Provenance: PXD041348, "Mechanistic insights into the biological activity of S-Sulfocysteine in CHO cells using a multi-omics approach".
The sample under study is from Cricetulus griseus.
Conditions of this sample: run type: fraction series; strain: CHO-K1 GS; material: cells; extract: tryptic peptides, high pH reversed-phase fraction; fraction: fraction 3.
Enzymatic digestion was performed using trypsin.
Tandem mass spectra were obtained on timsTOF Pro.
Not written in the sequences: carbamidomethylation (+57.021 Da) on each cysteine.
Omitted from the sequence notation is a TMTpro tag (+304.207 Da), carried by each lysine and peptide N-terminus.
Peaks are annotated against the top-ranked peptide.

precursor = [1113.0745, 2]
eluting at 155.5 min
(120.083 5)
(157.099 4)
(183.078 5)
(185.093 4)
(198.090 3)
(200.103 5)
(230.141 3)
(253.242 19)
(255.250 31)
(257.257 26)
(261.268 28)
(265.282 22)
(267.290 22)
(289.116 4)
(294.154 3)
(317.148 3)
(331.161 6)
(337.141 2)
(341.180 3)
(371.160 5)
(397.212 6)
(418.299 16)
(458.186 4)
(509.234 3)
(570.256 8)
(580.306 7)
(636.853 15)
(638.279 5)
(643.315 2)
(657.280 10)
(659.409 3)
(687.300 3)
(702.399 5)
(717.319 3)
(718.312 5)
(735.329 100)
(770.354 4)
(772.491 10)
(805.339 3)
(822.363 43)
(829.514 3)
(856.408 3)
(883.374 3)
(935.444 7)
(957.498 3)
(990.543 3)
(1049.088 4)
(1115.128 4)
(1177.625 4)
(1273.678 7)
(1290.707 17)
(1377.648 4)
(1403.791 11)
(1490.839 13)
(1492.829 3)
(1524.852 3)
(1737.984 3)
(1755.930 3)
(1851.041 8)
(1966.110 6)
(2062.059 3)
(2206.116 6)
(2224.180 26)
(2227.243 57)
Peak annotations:
509.234,y(5)
638.279,y(6) +E
735.329,y(7) +P
822.363,y(8) +S
935.444,y(9) +L
418.299,b(1) +L
659.409,b(4) +PSG
772.491,b(5) +L
829.514,b(6) +G
1177.625,b(9) +CST
1290.707,b(10) +I
1403.791,b(11) +L
1490.839,b(12) +S
717.319,y(7)-18
718.312,y(7)-17
805.339,y(8)-17
1755.930,b(15)-18
570.256,int(PEGSAQ)
120.083,imm F
Rank 1: LPSGLGCSTILSPEGSAQF
Confidence: firm, 99%
Modifications: only the fixed ones; Chemical formula: C91[13C]7H158N22[15N]2O32S; Matched intensity: 40%; Backbone bonds with an ion: 10 of 18; Residues whose order the peaks leave open: P2-G4, C7-T9, G15-F19